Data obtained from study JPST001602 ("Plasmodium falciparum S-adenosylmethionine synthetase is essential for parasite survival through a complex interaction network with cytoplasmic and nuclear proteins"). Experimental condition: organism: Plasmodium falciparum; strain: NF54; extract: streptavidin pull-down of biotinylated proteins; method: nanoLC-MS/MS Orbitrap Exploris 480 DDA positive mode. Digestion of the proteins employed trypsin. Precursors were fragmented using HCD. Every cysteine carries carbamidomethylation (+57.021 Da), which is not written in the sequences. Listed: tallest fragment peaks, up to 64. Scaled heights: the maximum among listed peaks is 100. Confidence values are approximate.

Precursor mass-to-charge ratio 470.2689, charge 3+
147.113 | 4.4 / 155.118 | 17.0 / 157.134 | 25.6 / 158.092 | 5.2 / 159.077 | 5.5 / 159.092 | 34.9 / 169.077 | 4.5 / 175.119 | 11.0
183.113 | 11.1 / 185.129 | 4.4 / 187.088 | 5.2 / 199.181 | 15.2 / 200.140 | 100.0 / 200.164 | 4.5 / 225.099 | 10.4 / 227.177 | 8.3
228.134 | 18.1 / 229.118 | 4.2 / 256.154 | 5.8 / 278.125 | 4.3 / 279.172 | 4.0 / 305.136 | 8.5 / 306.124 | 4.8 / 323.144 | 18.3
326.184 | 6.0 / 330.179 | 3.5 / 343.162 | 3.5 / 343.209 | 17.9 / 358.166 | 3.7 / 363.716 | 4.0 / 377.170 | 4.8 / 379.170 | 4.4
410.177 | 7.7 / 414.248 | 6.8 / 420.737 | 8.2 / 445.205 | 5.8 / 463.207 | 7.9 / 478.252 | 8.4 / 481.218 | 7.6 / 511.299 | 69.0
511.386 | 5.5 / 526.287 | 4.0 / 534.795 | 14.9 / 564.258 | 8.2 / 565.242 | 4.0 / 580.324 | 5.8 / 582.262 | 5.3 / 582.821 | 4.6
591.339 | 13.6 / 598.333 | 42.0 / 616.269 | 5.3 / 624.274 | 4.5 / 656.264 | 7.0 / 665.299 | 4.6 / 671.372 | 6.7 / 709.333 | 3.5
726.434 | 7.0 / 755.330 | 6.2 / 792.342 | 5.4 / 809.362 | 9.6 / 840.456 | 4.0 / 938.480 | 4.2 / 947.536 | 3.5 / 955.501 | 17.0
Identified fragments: 158.092: y1-NH3; 175.119: y1; 199.181: internal-II-CO; 200.140: a2; 227.177: internal-II; 228.134: b2; 229.118: internal-LD; 256.154: y5 2+; 326.184: y3-NH3; 330.179: internal-NKS; 343.162: internal-LDN; 343.209: y3; 363.716: y7 2+; 414.248: y4; 420.737: y8 2+; 445.205: internal-DNKS; 478.252: y9 2+; 511.299: y5; 526.287: y10-NH3 2+; 534.795: y10 2+; 580.324: y6-H2O; 582.821: y11-NH3 2+; 591.339: y11 2+; 598.333: y6; 726.434: y7; 840.456: y8; 938.480: y9-NH3; 955.501: y9
Sequences that fit:
* NIILDNKSPAPAR, probability 99%
Formula: C61H105N19O19 | Matched intensity: 60% | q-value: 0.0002